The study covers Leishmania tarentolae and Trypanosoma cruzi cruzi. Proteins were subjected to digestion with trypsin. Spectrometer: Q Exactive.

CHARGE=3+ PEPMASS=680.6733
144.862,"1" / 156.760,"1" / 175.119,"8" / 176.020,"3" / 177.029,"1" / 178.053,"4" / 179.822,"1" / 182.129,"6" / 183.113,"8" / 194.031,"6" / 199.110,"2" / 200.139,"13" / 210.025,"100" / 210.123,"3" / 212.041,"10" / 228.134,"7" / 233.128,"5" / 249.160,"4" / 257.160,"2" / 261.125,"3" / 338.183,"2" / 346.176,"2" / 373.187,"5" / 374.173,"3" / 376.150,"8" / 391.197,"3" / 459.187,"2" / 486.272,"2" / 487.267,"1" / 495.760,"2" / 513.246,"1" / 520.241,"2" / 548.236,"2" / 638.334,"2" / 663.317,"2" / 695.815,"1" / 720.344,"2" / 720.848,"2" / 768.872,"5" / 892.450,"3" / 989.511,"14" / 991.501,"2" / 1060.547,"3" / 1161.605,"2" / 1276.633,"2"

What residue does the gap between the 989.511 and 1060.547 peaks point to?
Here the gap is 71.036, a match for alanine (A) with its residue mass of 71.037.

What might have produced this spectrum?
QVYLPYDTAPTKMELDR (0.99)

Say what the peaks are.
989.511 -> y8, 200.139 -> a2, 175.119 -> y1, 376.150 -> internal-PYD, 228.134 -> b2, 373.187 -> b3-18, 768.872 -> y13^2, 1060.547 -> y9, 391.197 -> b3, 892.450 -> y7, 210.123 -> b2-18, 374.173 -> b3-17, 663.317 -> y5, 1276.633 -> y11, 1161.605 -> y10, 486.272 -> b4-18, 548.236 -> internal-PYDTA, 720.848 -> y12^2+i, 720.344 -> y12^2

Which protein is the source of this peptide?
Uncharacterized protein (LtaPh_0700700, A0A640K9E5, Leishmania tarentolae), residues 75 to 91.

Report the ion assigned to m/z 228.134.
m/z 228.134: b2, the first 2 residues (QV), charge 1+.

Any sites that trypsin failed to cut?
1 altogether: after K12.

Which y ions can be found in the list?
y1, y5, y7, y8, y9, y10, y11, y12 and y13.